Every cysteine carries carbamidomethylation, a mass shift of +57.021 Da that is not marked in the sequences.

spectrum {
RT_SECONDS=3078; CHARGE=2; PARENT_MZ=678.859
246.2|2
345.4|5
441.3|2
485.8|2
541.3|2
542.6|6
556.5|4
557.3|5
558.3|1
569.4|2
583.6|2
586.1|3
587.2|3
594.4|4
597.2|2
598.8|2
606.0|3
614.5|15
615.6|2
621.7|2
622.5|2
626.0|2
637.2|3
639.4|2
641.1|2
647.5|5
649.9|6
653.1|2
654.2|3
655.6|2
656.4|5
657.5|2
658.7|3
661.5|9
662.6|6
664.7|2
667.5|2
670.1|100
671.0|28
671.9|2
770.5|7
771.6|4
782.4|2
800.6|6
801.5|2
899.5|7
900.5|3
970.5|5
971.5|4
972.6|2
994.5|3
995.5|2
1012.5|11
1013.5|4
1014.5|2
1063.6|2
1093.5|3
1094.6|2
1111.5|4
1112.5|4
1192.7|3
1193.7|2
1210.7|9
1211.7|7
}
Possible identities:
* EGSLAEGRPDVVK, very strong
Theoretical neutral mass: 1355.7045 Da; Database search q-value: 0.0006; From protein: Breast cancer anti-estrogen resistance protein 3 homolog (Bcar3, Q9QZK2); Location: 269-281; Order not shown by the fragments: G2-L4, G7-R8, P9-D10, V12-K13
Labelled peaks: y3 at 345.4 | y5 at 557.3 | y7 at 770.5 | y8 at 899.5 | y9 at 970.5 | y12^2 at 614.5 | b8 at 800.6 | b10 at 1012.5 | b11 at 1111.5 | b8-H2O at 782.4 | b10-H2O at 994.5 | b11-H2O at 1093.5 | b12-H2O at 1192.7 | b12 or y12-NH3 at 1210.7 | precursor-H2O^2 at 670.1 | y5+i at 558.3 | y7+i at 771.6 | b8+i at 801.5 | y8+i at 900.5 | b10+i at 1013.5 | b11+i at 1112.5

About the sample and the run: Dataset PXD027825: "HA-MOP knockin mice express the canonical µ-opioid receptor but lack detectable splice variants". Origin (species): Mus musculus. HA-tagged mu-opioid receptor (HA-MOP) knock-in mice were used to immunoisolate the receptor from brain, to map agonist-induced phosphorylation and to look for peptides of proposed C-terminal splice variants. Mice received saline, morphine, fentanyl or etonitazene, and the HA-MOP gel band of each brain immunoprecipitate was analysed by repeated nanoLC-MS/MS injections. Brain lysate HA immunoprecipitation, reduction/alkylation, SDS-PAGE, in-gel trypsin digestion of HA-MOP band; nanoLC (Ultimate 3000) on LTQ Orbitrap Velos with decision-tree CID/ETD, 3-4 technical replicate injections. Sample details: material: brain HA immunoprecipitate, HA-MOP gel band; genotype: HA-MOP knock-in (HA-tagged Oprm1); treatment: fentanyl; dose: 300 µg/kg i.p; time: 15 min; extract: anti-HA immunoprecipitation, in-gel tryptic digest. Proteins were cut into peptides with trypsin. Instrument used: LTQ Orbitrap Velos. Fragmentation used: CID. The fragment scans are low resolution (about ±0.5 m/z).